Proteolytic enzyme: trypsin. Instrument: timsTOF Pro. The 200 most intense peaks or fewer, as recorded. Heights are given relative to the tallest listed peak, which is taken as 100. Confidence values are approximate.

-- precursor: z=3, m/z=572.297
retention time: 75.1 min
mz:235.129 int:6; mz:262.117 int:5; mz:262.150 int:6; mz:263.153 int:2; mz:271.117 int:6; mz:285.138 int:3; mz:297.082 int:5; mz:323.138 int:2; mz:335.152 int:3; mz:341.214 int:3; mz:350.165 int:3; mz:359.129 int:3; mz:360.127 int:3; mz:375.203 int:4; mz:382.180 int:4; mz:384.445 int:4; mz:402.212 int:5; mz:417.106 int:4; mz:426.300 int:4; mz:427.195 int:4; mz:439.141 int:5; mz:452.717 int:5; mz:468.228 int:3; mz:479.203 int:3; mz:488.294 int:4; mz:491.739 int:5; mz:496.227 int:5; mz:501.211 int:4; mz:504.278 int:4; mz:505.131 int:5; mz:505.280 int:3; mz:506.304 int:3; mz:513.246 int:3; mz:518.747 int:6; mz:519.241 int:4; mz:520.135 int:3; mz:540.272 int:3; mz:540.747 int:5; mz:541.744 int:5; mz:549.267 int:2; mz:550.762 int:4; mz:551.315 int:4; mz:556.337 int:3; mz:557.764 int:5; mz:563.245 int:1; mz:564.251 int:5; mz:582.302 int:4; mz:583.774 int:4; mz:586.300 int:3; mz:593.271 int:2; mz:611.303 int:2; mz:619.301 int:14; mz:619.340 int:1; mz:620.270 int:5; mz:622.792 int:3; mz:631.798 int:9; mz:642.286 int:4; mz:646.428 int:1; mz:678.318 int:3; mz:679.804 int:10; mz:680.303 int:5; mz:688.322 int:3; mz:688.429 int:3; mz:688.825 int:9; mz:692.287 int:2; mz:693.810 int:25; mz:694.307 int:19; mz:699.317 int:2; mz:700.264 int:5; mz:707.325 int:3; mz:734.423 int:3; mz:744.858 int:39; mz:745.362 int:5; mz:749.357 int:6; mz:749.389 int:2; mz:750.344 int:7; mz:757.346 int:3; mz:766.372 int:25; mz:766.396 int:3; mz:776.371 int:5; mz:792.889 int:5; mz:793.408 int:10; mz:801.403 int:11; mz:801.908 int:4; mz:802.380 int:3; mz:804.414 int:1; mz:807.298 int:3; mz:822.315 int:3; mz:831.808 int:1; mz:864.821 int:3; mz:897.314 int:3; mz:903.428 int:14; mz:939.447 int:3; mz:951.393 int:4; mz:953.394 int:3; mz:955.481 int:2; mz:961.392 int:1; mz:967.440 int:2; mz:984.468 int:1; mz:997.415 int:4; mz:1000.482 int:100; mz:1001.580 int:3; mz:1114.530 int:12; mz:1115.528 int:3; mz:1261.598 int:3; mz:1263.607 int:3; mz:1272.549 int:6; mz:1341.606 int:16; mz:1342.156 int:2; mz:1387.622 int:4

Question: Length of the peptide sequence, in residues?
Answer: The peptide has 14 residues.

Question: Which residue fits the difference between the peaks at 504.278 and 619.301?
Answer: Spacing 115.023 -> aspartate (D), residue mass 115.027.

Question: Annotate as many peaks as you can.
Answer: 262.117 [NF internal] | 262.150 [y2] | 263.153 [y2 M+1] | 375.203 [INF internal] | 491.739 [y8-H2O++] | 496.227 [FNPH internal] | 504.278 [y4] | 505.280 [y4 M+1] | 513.246 [HFDL internal] | 557.764 [y9++] | 619.301 [y5] | 622.792 [y10-NH3++] | 679.804 [y11-NH3++] | 680.303 [y11-NH3++ M+1] | 688.322 [y11++] | 744.858 [y12++] | 745.362 [y12++ M+1] | 766.372 [y6] | 792.889 [y13-NH3++] | 801.403 [y13++] | 801.908 [y13++ M+1] | 903.428 [y7] | 1000.482 [y8] | 1114.530 [y9] | 1115.528 [y9 M+1] | 1261.598 [y10]

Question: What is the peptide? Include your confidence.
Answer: ILINFNPHFDLESR
Assignment confidence: highly likely
Other candidates: none in contention

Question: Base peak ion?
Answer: m/z 1000.482 is identified as y8, representing the last 8 residues (PHFDLESR), charge 1+.

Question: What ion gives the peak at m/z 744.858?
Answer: m/z 744.858 is assigned as y12++, that is, the last 12 residues (INFNPHFDLESR), charge 2+.

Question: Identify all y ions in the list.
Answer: y2, y4, y5, y6, y7, y8, y9, y10, y11, y12 and y13.